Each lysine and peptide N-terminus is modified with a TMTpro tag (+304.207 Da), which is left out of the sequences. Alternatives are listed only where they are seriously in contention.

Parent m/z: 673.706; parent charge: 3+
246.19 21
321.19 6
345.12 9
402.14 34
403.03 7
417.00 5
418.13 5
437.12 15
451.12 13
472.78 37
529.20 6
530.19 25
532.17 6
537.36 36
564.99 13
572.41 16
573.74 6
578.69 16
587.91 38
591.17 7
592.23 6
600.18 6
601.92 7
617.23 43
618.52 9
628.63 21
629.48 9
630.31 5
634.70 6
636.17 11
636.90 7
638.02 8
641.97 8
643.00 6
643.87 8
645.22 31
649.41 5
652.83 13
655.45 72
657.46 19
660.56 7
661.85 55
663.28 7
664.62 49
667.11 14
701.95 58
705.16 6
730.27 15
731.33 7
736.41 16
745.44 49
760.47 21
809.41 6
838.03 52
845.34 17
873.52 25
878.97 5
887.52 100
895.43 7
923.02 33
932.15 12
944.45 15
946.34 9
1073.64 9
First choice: VQLDLAETDLSQGVAR [high, 99%]
Modifications: only the fixed ones | Molecular formula: C80[13C]7H148N22[15N]2O30 | Intensity explained: 57% | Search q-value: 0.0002 | Order not shown by the fragments: V1-Q2, L3-D4
Peak annotations:
y2	246.19
y3	345.12
y4	402.14
y5	530.19
y6	617.23
y7	730.27
y8	845.34
y9	946.34
y11^2	573.74
b2	532.17
b4	760.47
b5	873.52
b6	944.45
b7	1073.64
b8^2	587.91
b10^2	701.95
b11^2	745.44
b12^2	809.41
b13^2	838.03
b14^2	887.52
b15^2	923.02
y6-NH3	600.18
y10-H2O^2	529.20
b8-H2O^2	578.69
b9-H2O^2	636.17
b11-H2O^2	736.41
b9^2 or b3	645.22
y4 M+1	403.03
y7 M+1	731.33

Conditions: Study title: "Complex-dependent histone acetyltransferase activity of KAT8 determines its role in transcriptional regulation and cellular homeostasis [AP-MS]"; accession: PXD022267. In terms of species, the sample is from Homo sapiens. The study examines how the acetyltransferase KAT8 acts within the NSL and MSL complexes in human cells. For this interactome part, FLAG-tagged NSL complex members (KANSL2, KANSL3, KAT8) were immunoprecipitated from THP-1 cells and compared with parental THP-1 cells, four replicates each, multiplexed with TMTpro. Recorded for this sample: strain: THP-1; material: cells, anti-FLAG immunoprecipitate; treatment: anti-FLAG pull-down; mixed bait: parental, FLAG-KANSL2, FLAG-KANSL3, FLAG-KAT8. Protease used: trypsin. Instrument: Orbitrap Fusion Lumos (fragmentation by CID). Fragment masses are of low resolution, good to about 0.5 m/z.